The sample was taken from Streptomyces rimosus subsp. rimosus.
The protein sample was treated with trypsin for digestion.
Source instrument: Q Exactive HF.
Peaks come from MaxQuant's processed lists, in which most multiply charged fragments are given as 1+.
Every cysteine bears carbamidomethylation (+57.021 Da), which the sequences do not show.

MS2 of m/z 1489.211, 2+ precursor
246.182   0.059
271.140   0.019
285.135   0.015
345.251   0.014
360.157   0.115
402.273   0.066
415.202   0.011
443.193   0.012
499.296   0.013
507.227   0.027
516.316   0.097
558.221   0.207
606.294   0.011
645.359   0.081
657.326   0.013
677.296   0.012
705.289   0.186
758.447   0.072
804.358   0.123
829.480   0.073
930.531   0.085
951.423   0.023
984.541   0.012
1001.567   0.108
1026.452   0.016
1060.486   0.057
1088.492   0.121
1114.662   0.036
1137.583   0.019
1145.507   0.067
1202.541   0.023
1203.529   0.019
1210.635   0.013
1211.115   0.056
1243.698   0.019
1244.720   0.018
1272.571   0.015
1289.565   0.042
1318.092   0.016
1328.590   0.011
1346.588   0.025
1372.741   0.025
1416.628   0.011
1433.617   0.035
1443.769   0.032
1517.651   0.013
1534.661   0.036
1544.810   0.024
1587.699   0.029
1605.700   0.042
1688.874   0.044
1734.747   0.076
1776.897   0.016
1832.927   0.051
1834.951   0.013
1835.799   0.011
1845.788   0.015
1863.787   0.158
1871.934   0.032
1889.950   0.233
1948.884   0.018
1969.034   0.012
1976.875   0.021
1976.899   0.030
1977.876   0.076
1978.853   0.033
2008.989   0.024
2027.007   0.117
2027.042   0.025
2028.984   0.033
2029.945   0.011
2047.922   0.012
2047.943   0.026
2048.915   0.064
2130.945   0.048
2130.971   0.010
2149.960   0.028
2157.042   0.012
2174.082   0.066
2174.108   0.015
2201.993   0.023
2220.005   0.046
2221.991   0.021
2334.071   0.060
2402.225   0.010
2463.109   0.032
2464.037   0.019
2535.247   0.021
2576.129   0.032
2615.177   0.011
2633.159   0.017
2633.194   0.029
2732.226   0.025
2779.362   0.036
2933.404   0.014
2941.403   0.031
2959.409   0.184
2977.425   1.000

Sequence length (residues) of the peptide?
Residue count: 29.

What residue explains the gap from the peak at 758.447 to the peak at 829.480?
Spacing 71.033 -> alanine (A), residue mass 71.037.

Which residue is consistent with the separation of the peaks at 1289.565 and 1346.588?
Difference 57.023, in line with glycine (G) (residue mass 57.021).

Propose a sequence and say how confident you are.
* [Gln->pyro-Glu]-QSPFDFVFHGGSGSTAEEIATALENGVVK | 0.99

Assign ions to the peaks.
y(2) = 246.18; NGV internal = 271.14; FH internal = 285.14; y(3) = 345.25; PFD internal = 360.16; y(4) = 402.27; a(4) = 415.20; b(4) = 443.19; PFDF internal = 507.23; y(5) = 516.32; b(5) = 558.22; PFDFV internal = 606.29; y(6) = 645.36; a(6) = 677.30; b(6) = 705.29; y(7) = 758.45; b(7) = 804.36; y(8) = 829.48; y(9) = 930.53; b(8) = 951.42; y(10)-NH3 = 984.54; y(10) = 1001.57; a(9) = 1060.49; b(9) = 1088.49; y(11) = 1114.66; b(10) = 1145.51; b(11) = 1202.54; y(12) = 1243.70; b(12) = 1289.57; b(13) = 1346.59; y(13) = 1372.74; b(14) = 1433.62; y(14) = 1443.77; b(15)-NH3 = 1517.65; b(15) = 1534.66; y(15) = 1544.81; b(16)-H2O = 1587.70; b(16) = 1605.70; y(17) = 1688.87; b(17) = 1734.75; y(19) = 1832.93; a(18) = 1835.80; b(18)-H2O = 1845.79; b(18) = 1863.79; y(20)-H2O = 1871.93; y(20) = 1889.95; a(19) = 1948.88; b(19) = 1976.88; y(21)-H2O = 2008.99; y(21) = 2027.01; b(20) = 2047.92; b(21)-H2O = 2130.95; y(22)-NH3 = 2157.04; y(22) = 2174.08; b(22)-H2O = 2201.99; b(22) = 2220.01; y(24)-H2O = 2402.23; y(25) = 2535.25; b(26)-H2O = 2615.18; b(26) = 2633.19; y(27) = 2779.36; precursor = 2977.43

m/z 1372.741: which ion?
mz=1372.741; ion=y(13); description=the last 13 residues (EEIATALENGVVK), charge 1+

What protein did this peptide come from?
Fructose-bisphosphate aldolase (fba2, A0ABY3Z4Z8), residues 241 to 269.

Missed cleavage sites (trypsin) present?
Zero missed sites.